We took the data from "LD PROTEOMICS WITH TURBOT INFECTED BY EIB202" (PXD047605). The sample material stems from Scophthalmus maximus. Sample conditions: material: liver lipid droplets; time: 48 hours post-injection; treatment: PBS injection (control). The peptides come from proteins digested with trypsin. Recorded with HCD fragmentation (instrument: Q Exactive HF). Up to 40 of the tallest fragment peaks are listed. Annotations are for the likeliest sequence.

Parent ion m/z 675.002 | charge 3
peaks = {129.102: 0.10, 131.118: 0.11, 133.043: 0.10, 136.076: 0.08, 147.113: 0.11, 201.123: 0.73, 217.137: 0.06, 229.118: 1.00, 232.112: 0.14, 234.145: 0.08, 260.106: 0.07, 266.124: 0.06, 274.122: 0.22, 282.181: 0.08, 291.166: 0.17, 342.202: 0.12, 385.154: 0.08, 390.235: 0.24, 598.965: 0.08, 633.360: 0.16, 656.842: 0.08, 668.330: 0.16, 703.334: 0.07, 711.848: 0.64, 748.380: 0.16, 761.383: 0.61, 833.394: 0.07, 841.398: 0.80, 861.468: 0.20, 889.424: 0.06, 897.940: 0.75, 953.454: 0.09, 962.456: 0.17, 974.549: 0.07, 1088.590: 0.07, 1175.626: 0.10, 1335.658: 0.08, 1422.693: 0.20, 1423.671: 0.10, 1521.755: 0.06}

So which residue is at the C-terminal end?
Lysine [K].

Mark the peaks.
147.113: y1 +K
234.145: y2 +S
291.166: y3 +G
390.235: y4 +V
633.360: y6 +KD
748.380: y7 +D
861.468: y8 +L
974.549: y9 +L
1088.590: y10 +N
1175.626: y11 +S
1335.658: y12 +C(+57.02)
668.330: y12++
1422.693: y13 +S
711.848: y13++
1521.755: y14 +V
761.383: y14++
841.398: y15++ +C(+57.02)
897.940: y16++ +L
598.965: y16+++
962.456: y17++ +E
229.118: b2 +VE
342.202: b3 +L
129.102: y1-H2O
703.334: y13-NH3++
889.424: y16-NH3++
953.454: y17-H2O++
201.123: a2
232.112: int. C(+57.02)V-CO
260.106: int. C(+57.02)V
274.122: int. LC(+57.02)
133.043: imm(C(cam))

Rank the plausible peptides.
{"VELC(+57.02)VSC(+57.02)SNLLDKDVGSK": "99%"}